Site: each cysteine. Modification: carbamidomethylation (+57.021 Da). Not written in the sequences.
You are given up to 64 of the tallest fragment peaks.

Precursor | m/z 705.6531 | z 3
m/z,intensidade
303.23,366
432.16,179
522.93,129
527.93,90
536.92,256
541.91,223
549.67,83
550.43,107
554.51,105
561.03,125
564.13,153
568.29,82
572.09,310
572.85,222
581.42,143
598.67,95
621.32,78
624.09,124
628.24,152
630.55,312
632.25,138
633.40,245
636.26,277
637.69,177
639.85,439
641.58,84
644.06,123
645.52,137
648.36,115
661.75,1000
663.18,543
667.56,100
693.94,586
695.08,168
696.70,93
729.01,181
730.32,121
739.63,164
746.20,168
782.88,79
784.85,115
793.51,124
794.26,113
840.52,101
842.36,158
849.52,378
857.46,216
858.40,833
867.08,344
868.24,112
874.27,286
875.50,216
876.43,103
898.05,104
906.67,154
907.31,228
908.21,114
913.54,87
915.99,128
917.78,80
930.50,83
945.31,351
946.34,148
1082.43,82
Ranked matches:
1. KRSVSHGS(ph)NHAQNAEEQR (fair, 75%)
2. KRS(ph)VSHGSNHAQNAEEQR (speculative, 15%)
3. KRSVS(ph)HGSNHAQNAEEQR (speculative, 5%)
Localization is not certain.
Protein match: Protein PRRC2C (Prrc2c, Q3TLH4); Protein's organism: Mus musculus
What each peak is for the first candidate: y12-H3PO4++ 661.75, b16-H3PO4++ 858.40, y17+++ 663.18, y2 303.23, y8 945.31, b11-H3PO4++ 572.09, y7 874.27, b12-H3PO4++ 636.26, b10-H3PO4++ 536.92, y11-H3PO4++ 633.40, y9++ 541.91, y3 432.16, y6 746.20, b15++ 842.36, y8 13C 946.34, y5 632.25, y16++ 915.99, y4 561.03, b15-H3PO4++ 793.51, y13-H3PO4++ 730.32, y10++ 598.67, y9 1082.43, b11++ 621.32

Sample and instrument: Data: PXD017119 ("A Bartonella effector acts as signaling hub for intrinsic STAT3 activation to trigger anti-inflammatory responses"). Organism: Mus musculus. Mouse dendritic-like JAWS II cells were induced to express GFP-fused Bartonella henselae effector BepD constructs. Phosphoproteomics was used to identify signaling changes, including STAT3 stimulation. The sample: strain: JAWS II; extract: TiO2 phosphopeptide enrichment. Measured on LTQ Orbitrap Elite. Expect fragment mass errors of up to 0.5 m/z.